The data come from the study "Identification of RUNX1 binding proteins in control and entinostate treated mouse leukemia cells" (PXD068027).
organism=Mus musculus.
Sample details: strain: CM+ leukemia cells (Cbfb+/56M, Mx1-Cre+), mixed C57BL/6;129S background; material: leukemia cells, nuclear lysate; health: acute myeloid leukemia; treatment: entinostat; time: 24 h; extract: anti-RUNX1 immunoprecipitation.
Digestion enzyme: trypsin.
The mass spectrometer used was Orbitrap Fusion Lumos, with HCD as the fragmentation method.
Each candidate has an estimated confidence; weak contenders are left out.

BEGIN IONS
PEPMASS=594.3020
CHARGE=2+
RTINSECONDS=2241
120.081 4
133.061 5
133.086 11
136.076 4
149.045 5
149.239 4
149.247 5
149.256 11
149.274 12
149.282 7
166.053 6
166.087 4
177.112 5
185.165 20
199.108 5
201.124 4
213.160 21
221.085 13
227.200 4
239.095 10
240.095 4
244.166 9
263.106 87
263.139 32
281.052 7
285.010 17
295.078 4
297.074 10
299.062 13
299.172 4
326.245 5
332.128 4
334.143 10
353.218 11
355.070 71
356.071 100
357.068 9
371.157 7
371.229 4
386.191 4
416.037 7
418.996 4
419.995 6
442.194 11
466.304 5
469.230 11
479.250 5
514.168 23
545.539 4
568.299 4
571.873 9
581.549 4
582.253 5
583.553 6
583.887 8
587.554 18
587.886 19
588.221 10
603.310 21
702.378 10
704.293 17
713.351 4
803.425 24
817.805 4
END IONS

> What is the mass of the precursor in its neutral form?
1186.589 Da, from (m/z − 1.00728) × 2.

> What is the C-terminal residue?
M, methionine.

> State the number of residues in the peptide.
Peptide length = 12 residues.

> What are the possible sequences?
VIISAPSADAPM[Oxidation] [near certain]

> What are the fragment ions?
166.053 y1, 185.165 a2, 199.108 y2-CH4SO, 213.160 b2, 263.106 y2, 326.245 b3, 334.143 y3, 371.157 PSAD internal, 442.194 PSADA internal, 466.304 b5-H2O, 704.293 y7

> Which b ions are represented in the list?
b2 and b3.

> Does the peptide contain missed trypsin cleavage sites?
Zero.

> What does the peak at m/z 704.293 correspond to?
The peak at m/z 704.293 is assigned to y7, which represents the last 7 residues (PSADAPM), charge 1+.

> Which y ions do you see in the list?
y1, y2, y3 and y7.